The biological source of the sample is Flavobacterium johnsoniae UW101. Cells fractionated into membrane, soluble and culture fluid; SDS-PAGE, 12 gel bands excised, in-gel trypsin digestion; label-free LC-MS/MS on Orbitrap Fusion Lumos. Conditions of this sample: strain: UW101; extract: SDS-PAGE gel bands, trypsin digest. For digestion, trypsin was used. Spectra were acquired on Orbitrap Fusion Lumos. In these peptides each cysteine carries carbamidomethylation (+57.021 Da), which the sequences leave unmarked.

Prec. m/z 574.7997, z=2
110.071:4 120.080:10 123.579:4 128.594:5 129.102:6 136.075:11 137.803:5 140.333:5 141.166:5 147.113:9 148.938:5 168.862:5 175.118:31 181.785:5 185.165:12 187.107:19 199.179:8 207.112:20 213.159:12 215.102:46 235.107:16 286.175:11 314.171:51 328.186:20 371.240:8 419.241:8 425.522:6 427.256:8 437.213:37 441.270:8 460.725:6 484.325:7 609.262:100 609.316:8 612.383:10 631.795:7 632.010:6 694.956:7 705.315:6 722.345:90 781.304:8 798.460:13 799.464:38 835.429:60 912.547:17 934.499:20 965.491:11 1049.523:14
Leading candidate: VDVLLGDFDR, 99%
Modifications: none; Formula: C51H81N13O17; Matched intensity: 67%; Protein: Thiamine diphosphokinase (Fjoh_2175, A5FHW2); Position in protein: 55-64; Organism: Flavobacterium johnsoniae
Peak labels:
immonium F: 120.080
y1: 175.118
int. VL-CO: 185.165
a2: 187.107
int. VL: 213.159
b2: 215.102
a3: 286.175
b3: 314.171
int. DVL: 328.186
b4: 427.256
y3: 437.213
int. DVLL: 441.270
y5: 609.262
y6-NH3: 705.315
y6: 722.345
y7: 835.429
y8: 934.499
y9: 1049.523
Probable co-eluting peptide: AYIWQLPVR, 2+, precursor 573.32. Ions: b2 235.107, y3 371.240, y4 484.325, y5 612.383, y6 798.460